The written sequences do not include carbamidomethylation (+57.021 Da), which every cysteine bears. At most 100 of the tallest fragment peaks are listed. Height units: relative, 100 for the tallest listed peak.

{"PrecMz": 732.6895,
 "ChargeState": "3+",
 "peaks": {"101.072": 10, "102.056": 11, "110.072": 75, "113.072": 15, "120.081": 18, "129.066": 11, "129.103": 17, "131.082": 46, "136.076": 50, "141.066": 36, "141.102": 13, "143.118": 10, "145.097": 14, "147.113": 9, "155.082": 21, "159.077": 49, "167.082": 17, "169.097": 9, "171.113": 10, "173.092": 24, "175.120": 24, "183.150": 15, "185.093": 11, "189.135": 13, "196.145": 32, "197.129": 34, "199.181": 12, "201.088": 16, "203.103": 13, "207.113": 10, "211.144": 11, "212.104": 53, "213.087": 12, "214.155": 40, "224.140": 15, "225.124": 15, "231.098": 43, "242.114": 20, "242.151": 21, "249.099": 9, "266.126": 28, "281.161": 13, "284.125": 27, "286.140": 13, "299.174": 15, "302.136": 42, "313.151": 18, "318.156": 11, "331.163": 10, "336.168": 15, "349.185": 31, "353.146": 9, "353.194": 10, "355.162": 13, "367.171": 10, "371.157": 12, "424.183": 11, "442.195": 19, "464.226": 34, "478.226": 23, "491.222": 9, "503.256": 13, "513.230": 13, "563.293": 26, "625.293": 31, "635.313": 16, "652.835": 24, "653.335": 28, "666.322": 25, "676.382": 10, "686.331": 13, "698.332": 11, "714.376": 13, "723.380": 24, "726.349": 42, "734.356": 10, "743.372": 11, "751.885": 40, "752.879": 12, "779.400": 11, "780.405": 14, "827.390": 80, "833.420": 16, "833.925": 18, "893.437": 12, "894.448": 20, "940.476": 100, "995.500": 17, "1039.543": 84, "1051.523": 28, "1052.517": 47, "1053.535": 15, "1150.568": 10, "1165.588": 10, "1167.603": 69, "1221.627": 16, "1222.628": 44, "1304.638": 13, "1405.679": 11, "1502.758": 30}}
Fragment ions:
y1 +R: 175.120
y3 +SS: 349.185
y4 +E: 478.226
y5 +F: 625.293
y5++: 313.151
y6 +T: 726.349
y7 +T: 827.390
y8 +L: 940.476
y9 +V: 1039.543
y10 +Q: 1167.603
y11++ +H: 652.835
y13 +PT: 1502.758
y13++: 751.885
y14++ +Y: 833.420
b2 +AS: 159.077
b4 +AT: 331.163
y6-NH3++: 355.162
y10-NH3: 1150.568
y13-NH3++: 743.372
b2-H2O: 141.066
b3-H2O: 212.104
b5-H2O: 442.195
b6-H2O: 513.230
a2: 131.082
int. AT-CO: 145.097
int. AT-H2O: 155.082
int. AT: 173.092
int. TT-H2O: 185.093
int. EA: 201.088
int. TT: 203.103
int. TE-H2O: 213.087
int. TE: 231.098
int. HQ: 266.126
int. ATE-H2O: 284.125
int. ATE: 302.136
int. PTH-H2O: 318.156
int. PTH: 336.168
int. THQ: 367.171
int. PTHQ: 464.226
int. PTHQV: 563.293
int. PTHQVL: 676.382
Imm-Q: 101.072
Imm-E: 102.056
Imm-H: 110.072
Imm-F: 120.081
Imm-Y: 136.076
y11++ isotope: 653.335
y14++ isotope: 833.925
Rank 1: ASATEAYPTHQVLTTFESSR [0.99]
Molecular formula: C95H146N26O34
Calculated monoisotopic mass: 2195.0495 Da
Share of listed intensity explained: 63%
Protein's organism: Neurospora crassa
Neutral mass: 2195.047 Da
Order not fixed by the main ion series: A1-S2, A3-T4, E5-A6, P8-T9

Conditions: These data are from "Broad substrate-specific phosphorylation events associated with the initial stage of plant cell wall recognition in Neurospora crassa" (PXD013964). The sample was taken from Neurospora crassa. Conditions of this sample: strain: FGSC 2489; genotype: wild type; medium: Vogel's salts, pre-grown on 2% sucrose; treatment: cellobiose; dose: 0.5%; time: 2 minute. The proteins were cleaved with trypsin. Measurements were performed with Q Exactive as the instrument.